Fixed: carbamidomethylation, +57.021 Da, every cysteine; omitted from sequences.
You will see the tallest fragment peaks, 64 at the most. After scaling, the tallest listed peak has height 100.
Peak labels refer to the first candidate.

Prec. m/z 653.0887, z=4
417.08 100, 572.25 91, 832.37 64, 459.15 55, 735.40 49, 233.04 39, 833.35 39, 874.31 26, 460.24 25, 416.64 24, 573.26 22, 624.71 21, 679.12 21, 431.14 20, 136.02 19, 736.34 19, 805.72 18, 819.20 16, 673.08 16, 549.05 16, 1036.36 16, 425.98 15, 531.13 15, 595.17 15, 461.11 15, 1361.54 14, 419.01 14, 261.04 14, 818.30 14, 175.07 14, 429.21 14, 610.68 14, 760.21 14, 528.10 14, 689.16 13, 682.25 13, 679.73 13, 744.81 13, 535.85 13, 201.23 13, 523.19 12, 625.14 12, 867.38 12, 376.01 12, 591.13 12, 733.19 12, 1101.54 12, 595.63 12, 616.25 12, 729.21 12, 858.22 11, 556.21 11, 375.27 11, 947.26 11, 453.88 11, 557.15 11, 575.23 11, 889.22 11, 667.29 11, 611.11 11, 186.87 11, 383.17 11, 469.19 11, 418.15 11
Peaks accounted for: 136.02 -> immonium Y | 175.07 -> y1 | 416.64 -> y7(2+) | 417.08 -> b11(3+) | 459.15 -> y4 | 572.25 -> y5 | 573.26 -> y5 13C | 575.23 -> b5 | 624.71 -> y11(2+) or b11(2+) | 679.12 -> y18(3+) | 689.16 -> b6 | 729.21 -> b7-NH3 | 735.40 -> y6 | 736.34 -> y6 13C | 832.37 -> y7 | 833.35 -> y7 13C | 874.31 -> b8 | 889.22 -> b16(2+) | 1101.54 -> b10 | 1361.54 -> y12 or b12
Shortlist:
#1 KTETDNGKINFIPGFDPYIGNIR, 99%
Precursor mass error: -1.1 ppm
Matched intensity: 51%
Cleavages seen: 10 of 22
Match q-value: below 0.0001
Protein's organism: Trichodesmium erythraeum
Neutral mass: 2608.326 Da
Stretches of unproven order: K1-D5, G7-K8, I9-N10, I12-D16, G20-I22

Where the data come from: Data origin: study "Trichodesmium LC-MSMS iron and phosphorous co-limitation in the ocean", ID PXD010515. The sample is from Trichodesmium erythraeum IMS101. Sample details: strain: IMS101. Digestion protease: trypsin. The peptides were measured on Orbitrap Fusion. Fragments were measured at unit resolution, so match them within 0.5 m/z.